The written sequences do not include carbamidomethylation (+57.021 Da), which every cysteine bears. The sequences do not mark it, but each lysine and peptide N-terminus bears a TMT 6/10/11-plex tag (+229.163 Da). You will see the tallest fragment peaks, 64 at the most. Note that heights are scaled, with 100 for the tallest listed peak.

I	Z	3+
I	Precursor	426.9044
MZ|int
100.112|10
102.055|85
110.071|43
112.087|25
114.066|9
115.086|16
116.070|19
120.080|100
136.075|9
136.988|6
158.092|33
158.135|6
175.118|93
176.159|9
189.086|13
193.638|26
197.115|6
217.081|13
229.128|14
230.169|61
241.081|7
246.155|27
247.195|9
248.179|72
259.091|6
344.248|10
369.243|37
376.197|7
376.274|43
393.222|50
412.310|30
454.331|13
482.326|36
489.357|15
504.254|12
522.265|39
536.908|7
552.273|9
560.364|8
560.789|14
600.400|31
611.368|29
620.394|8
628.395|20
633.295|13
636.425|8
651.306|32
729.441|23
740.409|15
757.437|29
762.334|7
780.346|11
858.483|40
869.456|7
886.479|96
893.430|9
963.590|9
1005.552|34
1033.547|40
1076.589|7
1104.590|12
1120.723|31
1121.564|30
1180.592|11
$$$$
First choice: RLEEEFAR [firm, 99%]
Modified residues: only the fixed ones | Precursor mass error: -1.3 ppm | Cleavages seen: 7 of 7 | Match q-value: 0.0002 | Protein match: Protein kinase domain-containing protein (NEMVEDRAFT_v1g82599, A7RIM4) | Position in protein: 908-915
What each peak is:
ion	m/z
F immonium	120.080
b5	886.479
y1	175.118
E immonium	102.055
whole tag	230.169
y3	393.222
a5	858.483
b6	1033.547
y4	522.265
b2-NH3	482.326
a6	1005.552
y1-NH3	158.092
y5	651.306
a3	600.400
b4	757.437
b3-NH3	611.368
y2	246.155
b1++	193.638
R-NH3 immonium	112.087
a4	729.441
b3	628.395
b4-NH3	740.409
y2-NH3	229.128
y5-H2O	633.295
b7	1104.590
y4-H2O	504.254
y6	780.346
y7	893.430
int(EE-H2O)	241.081
b5-NH3	869.456
y6-H2O	762.334
a7	1076.589
y3-NH3	376.197
y3++	197.115
int(EE)	259.091

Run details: Sample source (organism): Nematostella vectensis. Conditions of this sample: material: decellularized mesoglea (extracellular matrix). The protease used was trypsin. Mass spectrometer: Q Exactive.